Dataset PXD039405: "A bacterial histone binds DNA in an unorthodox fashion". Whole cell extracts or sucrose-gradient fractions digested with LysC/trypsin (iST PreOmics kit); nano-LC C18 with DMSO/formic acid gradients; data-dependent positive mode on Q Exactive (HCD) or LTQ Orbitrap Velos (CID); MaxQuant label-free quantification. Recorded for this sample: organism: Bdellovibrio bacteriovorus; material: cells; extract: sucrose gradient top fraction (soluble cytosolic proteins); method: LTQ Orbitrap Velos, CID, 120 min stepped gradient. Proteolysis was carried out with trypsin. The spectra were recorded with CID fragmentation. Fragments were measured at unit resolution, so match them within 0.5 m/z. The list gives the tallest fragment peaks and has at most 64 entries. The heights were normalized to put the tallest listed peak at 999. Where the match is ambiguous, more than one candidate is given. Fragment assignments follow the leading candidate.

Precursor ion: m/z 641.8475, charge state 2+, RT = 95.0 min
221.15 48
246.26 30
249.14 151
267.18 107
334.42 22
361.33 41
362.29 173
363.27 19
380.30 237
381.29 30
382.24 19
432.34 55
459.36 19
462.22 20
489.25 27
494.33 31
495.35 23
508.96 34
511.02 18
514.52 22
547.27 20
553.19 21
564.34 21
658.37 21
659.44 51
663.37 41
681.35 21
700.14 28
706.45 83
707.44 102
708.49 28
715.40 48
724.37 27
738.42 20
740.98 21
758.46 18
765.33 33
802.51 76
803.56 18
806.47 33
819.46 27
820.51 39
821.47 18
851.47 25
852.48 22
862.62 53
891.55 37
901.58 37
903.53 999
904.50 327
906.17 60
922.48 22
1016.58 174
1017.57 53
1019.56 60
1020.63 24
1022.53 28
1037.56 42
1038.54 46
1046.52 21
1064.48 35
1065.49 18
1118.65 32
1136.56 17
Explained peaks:
246.26 → y2
249.14 → b2-H2O
267.18 → b2
361.33 → y3
362.29 → b3-H2O
363.27 → b3-H2O isotope
380.30 → b3
381.29 → b3 isotope
459.36 → b4-H2O
489.25 → y4
508.96 → y9++
659.44 → y6
663.37 → b6-H2O
681.35 → b6
806.47 → y7
903.53 → y8
904.50 → y8 isotope
922.48 → b8
1016.58 → y9
1017.57 → y9 isotope
1019.56 → b9-H2O
1037.56 → b9
1118.65 → b10-H2O
Suggested sequence: EHLPFGLQDVK
Confidence: 0.90
Modified residues: none
Monoisotopic mass: 1281.6717 Da
Precursor error: +6.8 ppm
Matched intensity: 67%
Backbone bonds with an ion: 8 of 10
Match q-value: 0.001
Species: Bdellovibrio bacteriovorus
Stretches of unproven order: E1-H2, V10-K11